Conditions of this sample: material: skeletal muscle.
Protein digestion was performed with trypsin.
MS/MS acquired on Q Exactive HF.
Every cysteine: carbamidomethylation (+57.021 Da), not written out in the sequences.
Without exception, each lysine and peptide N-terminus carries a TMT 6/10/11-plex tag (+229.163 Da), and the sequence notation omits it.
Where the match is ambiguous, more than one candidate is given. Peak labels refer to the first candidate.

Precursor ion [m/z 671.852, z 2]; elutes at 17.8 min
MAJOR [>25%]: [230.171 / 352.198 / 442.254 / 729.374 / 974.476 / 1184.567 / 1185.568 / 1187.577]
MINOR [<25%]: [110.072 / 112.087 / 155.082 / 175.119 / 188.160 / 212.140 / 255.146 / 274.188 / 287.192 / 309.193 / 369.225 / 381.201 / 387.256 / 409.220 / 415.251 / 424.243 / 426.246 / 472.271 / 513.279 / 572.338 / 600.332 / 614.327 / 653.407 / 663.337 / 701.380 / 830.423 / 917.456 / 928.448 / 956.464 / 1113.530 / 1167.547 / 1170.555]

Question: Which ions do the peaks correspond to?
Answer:
* 175.119 = y1 +R
* 369.225 = y3 +PP
* 426.246 = y4 +G
* 513.279 = y5 +S
* 614.327 = y6 +T
* 928.448 = y9 +GQE
* 287.192 = b1 +G
* 415.251 = b2 +Q
* 472.271 = b3 +G
* 600.332 = b4 +Q
* 729.374 = b5 +E
* 830.423 = b6 +T
* 917.456 = b7 +S
* 974.476 = b8 +G
* 255.146 = y2-NH3
* 352.198 = y3-NH3
* 409.220 = y4-NH3
* 956.464 = b8-H2O
* 387.256 = a2
* 572.338 = a4
* 701.380 = a5
* 663.337 = precursor-NH3++
* 155.082 = int. GP
* 112.087 = imm(R-NH3)
* 230.171 = tag ion

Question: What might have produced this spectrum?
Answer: GQGQETSGPPR
ID confidence: 99%

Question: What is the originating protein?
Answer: Beta-1,4-galactosyltransferase 7 (B4galt7, Q8R087), residues 63 to 73.

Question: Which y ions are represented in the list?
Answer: y1, y3, y4, y5, y6 and y9.

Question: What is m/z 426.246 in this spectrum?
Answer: The annotation at m/z 426.246 is y4, which stands for the last 4 residues (GPPR), charge 1+.

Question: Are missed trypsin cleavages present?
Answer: No site was missed.